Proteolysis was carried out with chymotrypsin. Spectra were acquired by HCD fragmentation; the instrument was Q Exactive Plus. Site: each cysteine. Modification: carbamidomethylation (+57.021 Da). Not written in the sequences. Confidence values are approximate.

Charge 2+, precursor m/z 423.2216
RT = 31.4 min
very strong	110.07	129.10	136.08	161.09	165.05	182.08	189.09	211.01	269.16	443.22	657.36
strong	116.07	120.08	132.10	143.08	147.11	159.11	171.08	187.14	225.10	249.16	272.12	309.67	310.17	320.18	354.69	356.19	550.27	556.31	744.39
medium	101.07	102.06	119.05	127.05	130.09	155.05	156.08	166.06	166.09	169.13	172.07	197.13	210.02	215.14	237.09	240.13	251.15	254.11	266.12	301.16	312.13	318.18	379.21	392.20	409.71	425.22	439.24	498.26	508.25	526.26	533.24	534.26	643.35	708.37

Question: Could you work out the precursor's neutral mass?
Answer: From (m/z − 1.00728) × 2 we get 844.429 Da.

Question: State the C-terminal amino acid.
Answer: Leucine or isoleucine (L/I)

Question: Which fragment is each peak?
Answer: 132.10 [y1 +L], 269.16 [y2 +H], 356.19 [y3 +S], 443.22 [y4 +S], 556.31 [y5 +I], 657.36 [y6 +T], 744.39 [y7 +S], 189.09 [b2 +TS], 251.15 [y2-18], 425.22 [y4-18], 320.18 [y6-18^2+], 171.08 [b2-18], 272.12 [b3-18], 161.09 [a2], 312.13 [internal-SSH], 110.07 [imm(H)]

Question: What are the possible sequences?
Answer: TSTISSHL (confidence 99%)